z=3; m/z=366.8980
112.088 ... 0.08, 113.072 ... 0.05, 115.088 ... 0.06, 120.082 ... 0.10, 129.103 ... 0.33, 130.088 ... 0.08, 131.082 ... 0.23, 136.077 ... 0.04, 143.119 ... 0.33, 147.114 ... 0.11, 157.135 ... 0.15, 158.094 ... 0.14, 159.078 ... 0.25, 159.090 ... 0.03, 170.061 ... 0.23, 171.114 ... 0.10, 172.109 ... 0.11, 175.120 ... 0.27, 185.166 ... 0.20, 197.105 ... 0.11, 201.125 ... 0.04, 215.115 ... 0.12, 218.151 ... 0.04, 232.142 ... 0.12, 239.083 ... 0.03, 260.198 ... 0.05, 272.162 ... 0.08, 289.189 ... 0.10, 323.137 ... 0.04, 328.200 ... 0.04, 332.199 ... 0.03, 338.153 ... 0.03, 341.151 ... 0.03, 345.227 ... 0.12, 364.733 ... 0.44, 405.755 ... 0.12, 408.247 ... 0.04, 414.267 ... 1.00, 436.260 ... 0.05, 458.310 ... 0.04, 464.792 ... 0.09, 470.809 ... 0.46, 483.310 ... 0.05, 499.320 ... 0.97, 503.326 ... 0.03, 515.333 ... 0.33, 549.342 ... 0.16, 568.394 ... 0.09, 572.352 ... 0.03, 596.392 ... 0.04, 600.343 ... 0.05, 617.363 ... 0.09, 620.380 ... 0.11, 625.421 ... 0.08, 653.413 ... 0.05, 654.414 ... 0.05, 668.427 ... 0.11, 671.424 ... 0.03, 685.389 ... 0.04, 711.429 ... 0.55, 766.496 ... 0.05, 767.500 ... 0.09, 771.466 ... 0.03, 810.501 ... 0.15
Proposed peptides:
* TGLVGRGLLGR: 99%
PTMs: none
Explained intensity: 64%
Marked peaks: y1 175.12 | y2 232.14 | y3 345.23 | y4 458.31 | y5 515.33 | y7^2 364.73 | y8^2 414.27 | y9^2 470.81 | y10^2 499.32 | b2 159.08 | b3 272.16 | y1-NH3 158.09 | y2-NH3 215.12 | y3-NH3 328.20 | y6-NH3 654.41 | y7-NH3 711.43 | y8-NH3 810.50 | y8-NH3^2 405.76 | a2 131.08 | internal-GL-CO 143.12 | internal-GL 171.11 | immonium R-NH3 112.09

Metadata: Sample source (organism): Homo sapiens. The peptides come from proteins digested with trypsin. Method used for fragmentation: HCD.